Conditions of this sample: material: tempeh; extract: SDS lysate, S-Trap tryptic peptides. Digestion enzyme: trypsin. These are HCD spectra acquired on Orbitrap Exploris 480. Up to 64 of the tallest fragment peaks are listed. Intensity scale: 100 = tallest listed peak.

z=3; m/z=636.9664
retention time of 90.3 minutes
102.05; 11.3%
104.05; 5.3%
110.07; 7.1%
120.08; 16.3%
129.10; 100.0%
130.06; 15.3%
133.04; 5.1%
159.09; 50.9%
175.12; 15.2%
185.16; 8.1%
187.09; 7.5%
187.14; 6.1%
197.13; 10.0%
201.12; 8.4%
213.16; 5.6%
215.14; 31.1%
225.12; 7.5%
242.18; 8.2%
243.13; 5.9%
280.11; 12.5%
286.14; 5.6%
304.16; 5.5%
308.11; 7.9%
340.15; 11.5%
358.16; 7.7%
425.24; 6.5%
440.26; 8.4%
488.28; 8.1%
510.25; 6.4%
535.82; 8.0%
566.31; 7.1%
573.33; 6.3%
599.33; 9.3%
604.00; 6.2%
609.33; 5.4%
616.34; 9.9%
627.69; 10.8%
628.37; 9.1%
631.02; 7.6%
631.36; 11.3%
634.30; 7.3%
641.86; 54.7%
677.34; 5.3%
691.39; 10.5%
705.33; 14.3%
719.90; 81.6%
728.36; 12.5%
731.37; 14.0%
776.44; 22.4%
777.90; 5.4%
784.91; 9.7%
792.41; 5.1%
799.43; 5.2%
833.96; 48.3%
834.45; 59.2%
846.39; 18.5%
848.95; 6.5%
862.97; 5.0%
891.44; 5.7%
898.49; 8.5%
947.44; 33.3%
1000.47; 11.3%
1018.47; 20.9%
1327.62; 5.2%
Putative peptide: C(cam)FVGGLAWATDDQALER 99%
Modified residues: carbamidomethylation on C1
Molecular formula: C83H125N23O27S
Calculated monoisotopic mass: 1907.8836 Da
Share of listed intensity explained: 28%
Cleavages seen: 11 of 16
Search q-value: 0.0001
Precursor neutral mass: 1907.877 Da
Interpreted peaks: 175.12 (y1) | 304.16 (y2) | 488.28 (y4) | 616.34 (y5) | 731.37 (y6) | 846.39 (y7) | 947.44 (y8) | 1018.47 (y9) | 308.11 (b2) | 634.30 (b6) | 705.33 (b7) | 1000.47 (y9-H2O) | 133.04 (a1) | 280.11 (a2) | 677.34 (a7) | 102.05 (immonium E) | 120.08 (immonium F) | 159.09 (immonium W)